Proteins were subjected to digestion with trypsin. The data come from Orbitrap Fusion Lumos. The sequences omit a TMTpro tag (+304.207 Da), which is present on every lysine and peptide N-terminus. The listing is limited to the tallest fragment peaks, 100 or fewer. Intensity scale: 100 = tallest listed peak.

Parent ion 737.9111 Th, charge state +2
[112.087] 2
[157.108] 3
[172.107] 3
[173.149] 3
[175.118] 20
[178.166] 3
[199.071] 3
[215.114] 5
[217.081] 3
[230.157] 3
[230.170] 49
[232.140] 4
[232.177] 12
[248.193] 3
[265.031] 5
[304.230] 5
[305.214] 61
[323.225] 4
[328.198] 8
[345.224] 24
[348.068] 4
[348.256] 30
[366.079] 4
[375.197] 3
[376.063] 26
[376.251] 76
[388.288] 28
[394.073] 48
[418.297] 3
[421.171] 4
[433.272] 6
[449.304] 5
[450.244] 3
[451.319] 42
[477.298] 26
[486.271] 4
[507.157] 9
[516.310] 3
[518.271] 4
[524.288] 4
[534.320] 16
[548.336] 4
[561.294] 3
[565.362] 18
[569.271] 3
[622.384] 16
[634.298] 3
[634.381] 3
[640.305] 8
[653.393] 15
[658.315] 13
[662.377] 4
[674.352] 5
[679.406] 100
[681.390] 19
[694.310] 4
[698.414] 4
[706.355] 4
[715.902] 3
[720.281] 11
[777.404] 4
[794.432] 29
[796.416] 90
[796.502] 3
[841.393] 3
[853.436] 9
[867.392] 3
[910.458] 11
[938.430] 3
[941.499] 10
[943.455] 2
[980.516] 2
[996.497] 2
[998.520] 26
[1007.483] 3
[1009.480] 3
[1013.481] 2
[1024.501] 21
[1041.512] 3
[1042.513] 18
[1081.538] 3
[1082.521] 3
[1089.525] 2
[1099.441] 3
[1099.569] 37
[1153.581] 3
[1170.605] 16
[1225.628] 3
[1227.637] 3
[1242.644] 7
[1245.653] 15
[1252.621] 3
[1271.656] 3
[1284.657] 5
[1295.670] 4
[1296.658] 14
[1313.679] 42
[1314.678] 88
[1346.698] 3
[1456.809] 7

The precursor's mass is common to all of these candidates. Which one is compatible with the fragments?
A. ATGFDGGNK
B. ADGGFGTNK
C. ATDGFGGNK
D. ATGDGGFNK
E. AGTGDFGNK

Selected: A, ATGFDGGNK.

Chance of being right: 99%
Matched peaks:
679.406  y4+
796.416  b5+
376.251  b1+
305.214  tag ion
451.319  y1+
1099.569  y8+
348.256  a1+
794.432  y5+
477.298  b2+
998.520  y7+
1024.501  b8+
681.390  b4+
565.362  y2+
534.320  b3+
622.384  y3+
653.393  a4+
910.458  b7+
941.499  y6+
853.436  b6+
449.304  a2+
662.377  y4-NH3+
421.171  int TGFD
777.404  y5-NH3+
548.336  y2-NH3+
1007.483  b8-NH3+
516.310  b3-H2O+
980.516  y7-H2O+